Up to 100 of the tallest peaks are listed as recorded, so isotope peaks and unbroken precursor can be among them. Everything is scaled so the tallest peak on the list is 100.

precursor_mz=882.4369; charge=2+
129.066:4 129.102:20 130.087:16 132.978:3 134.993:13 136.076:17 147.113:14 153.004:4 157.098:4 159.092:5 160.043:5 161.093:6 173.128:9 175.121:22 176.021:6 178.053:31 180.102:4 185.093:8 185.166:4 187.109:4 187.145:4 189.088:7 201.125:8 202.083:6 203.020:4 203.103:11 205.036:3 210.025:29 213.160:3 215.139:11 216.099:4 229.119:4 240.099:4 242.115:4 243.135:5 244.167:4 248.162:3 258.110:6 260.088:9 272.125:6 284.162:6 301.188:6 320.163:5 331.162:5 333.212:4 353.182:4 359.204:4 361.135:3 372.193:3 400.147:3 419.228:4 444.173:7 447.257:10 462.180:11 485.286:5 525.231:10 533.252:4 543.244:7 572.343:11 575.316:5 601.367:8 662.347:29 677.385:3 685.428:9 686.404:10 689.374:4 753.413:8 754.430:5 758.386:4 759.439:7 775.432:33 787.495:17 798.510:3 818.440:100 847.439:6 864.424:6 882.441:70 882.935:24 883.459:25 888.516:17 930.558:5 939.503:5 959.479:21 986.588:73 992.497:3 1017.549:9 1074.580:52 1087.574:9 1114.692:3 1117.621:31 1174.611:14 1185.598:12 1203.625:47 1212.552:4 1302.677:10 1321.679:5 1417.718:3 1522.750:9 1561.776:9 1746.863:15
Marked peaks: 147.113 = y1 | 333.212 = y3 | 447.257 = y4 | 575.316 = y5 | 662.347 = y6 | 775.432 = y7 | 888.516 = y8 | 1017.549 = y9 | 1074.580 = y10 | 1203.625 = y11 | 1302.677 = y12 | 1417.718 = y13 | 1561.776 = y15 | 203.103 = b2 | 462.180 = b5 | 129.102 = y1-H2O | 130.087 = y1-NH3 | 1185.598 = y11-H2O | 185.093 = b2-H2O | 272.125 = b3-H2O | 444.173 = b5-H2O | 543.244 = b6-H2O | 882.441 = precursor++ | 260.088 = internal SGD | 361.135 = internal TSGD | 882.935 = precursor++ isotope
Peptide matches:
- TTSGDVEGEILSQNSVK 99%
Mods: none; Calculated monoisotopic mass: 1762.8585 Da; Error: +0.4 ppm; Species: Saccharomyces cerevisiae; Neutral mass: 1762.859 Da; Peptide ends: one end was not made by the enzyme; Order taken from the database: S3-G4, S15-V16

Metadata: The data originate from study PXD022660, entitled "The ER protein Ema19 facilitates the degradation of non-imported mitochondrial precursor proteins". Species listed for the study: Chlamydomonas reinhardtii and Saccharomyces cerevisiae. Recorded for this sample: material: cell lysate; medium: full medium with 2% glucose; extract: GFP-Trap co-immunoprecipitation, on-bead tryptic digest. Enzyme: trypsin. Source instrument: Q Exactive HF. Fragments with a clear isotope pattern were recalculated as singly charged ions.